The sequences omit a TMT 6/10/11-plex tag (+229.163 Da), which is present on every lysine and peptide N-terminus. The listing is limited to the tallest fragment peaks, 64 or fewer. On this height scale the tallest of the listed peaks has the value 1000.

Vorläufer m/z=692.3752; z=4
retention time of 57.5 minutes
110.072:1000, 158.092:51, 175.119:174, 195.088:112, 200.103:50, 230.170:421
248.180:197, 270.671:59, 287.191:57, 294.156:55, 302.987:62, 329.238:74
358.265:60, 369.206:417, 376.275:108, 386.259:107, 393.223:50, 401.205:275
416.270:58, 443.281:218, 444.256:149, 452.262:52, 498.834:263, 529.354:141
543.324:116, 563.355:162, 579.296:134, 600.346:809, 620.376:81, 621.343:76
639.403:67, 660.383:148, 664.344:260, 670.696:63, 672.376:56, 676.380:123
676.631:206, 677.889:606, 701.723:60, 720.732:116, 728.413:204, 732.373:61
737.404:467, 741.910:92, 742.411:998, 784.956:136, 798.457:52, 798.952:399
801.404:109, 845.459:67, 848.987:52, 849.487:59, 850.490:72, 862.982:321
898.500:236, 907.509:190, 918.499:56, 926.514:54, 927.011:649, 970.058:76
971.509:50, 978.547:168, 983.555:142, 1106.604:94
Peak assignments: 175.119: y1; 664.344: y6; 801.404: y7; 401.205: y7 2+; 971.509: y9; 287.191: b1; 386.259: b2; 443.281: b3; 639.403: b5; 498.834: b6 2+; 563.355: b7 2+; 620.376: b8 2+; 677.889: b9 2+; 742.411: b10 2+; 798.952: b11 2+; 862.982: b12 2+; 898.500: b13 2+; 927.011: b14 2+; 983.555: b15 2+; 701.723: b16 3+; 720.732: b17 3+; 158.092: y1-NH3; 444.256: y4-CH4SO; 543.324: y5-CH4SO; 600.346: y6-CH4SO; 737.404: y7-CH4SO; 369.206: y7-CH4SO 2+; 850.490: y8-CH4SO; 907.509: y9-CH4SO; 978.547: y10-CH4SO; 1106.604: y11-CH4SO; 918.499: b14-NH3 2+; 358.265: a2; 676.380: parent-CH4SO 4+; 195.088: int HG; 200.103: int QA; 294.156: int HGV; 393.223: int HGVV; 110.072: immonium H; 230.170: intact tag; 676.631: parent-CH4SO 4+ 13C
Best candidate: GVGPVKENDEIQAGIHGVVSM(+15.99)R (0.99)
Modifications: oxidation on M21 | Molecular formula: C113[13C]8H202N32[15N]2O37S | Monoisotopic mass: 2765.4900 Da | Error: -6.6 ppm | Intensity explained: 83% | Species: Equus caballus | Neutral mass: 2765.472 Da | Stretches of unproven order: P4-V5, V18-M21

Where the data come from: Species: Equus caballus. Sample details: strain: Warmblood; material: gluteus medius muscle; mixed groups: myofibrillar myopathy and control horses in one TMT10 set; extract: RIPA buffer protein extract, tryptic peptides. Protein cleavage by trypsin. The experiment used Q Exactive HF as its mass spectrometer.